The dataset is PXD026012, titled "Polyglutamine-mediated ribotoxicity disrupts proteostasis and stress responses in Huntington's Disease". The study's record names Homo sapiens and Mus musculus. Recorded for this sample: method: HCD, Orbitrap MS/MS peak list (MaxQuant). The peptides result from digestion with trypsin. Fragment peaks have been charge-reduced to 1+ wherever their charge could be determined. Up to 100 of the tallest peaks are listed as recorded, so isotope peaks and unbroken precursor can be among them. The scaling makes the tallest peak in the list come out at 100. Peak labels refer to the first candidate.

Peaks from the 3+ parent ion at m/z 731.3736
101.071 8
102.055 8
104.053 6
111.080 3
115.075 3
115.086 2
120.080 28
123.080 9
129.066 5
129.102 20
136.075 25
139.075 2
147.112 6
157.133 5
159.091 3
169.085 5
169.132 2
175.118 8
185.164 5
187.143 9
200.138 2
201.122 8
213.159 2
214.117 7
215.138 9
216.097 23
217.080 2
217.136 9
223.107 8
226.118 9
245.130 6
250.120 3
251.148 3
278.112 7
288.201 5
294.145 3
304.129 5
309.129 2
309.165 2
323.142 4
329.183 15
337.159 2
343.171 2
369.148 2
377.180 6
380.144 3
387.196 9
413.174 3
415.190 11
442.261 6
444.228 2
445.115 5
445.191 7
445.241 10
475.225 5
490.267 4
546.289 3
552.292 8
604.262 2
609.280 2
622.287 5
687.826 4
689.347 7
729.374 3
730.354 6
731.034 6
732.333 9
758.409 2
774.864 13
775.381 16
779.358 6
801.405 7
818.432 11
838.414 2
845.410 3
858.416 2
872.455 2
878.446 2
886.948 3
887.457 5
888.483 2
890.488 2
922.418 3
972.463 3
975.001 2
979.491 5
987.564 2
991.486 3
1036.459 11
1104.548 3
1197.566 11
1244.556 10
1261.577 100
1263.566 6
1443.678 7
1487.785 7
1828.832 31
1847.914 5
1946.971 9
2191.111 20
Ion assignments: immonium Q at 101.071, immonium E at 102.055, immonium M at 104.053, immonium Y at 136.075, y1 at 175.118, b2 at 216.097, y2 at 288.201, b3 at 329.183, VNY internal at 377.180, b4 at 442.261, y4 at 546.289, y10-18^2 at 622.287, y11^2 at 687.826, y6 at 775.381, b7-17 at 801.405, b7 at 818.432, y7 at 922.418, y8-64 at 972.463, y8 at 1036.459, y10-17 at 1244.556, y10 at 1261.577
First choice: TNLIVNYLPQNM(+15.99)TQEELR
Chance of being right: 99%
Formula: C94H154N26O32S
Calculated mass: 2191.0943 Da
Precursor mass error: +2.1 ppm
Cleavages seen: 11 of 17
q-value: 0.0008
Source protein: ELAV-like protein 1 (Elavl1, P70372)
Location: 20-37
Taxon: Mus musculus
Neutral mass: 2191.099 Da
Order taken from the database: T1-N2, V5-Y7, P9-Q10, T13-Q14